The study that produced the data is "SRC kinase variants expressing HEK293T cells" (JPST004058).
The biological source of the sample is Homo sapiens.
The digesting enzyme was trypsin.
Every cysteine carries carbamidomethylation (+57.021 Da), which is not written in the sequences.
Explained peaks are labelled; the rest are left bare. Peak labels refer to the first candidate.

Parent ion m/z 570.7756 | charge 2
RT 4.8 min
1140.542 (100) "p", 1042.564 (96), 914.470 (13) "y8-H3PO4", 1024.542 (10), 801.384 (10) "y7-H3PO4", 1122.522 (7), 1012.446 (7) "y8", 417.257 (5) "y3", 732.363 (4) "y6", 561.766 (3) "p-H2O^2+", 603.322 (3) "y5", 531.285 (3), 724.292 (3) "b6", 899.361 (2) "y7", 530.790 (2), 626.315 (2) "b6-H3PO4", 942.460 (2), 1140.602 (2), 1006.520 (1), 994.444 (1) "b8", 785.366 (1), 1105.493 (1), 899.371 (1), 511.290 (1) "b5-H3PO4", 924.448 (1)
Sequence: KLS(ph)EADNRK [0.99]
Formula: C43H78N15O19P | Cleavages seen: 6 of 8 | Order not shown by the fragments: A5-D6, N7-R8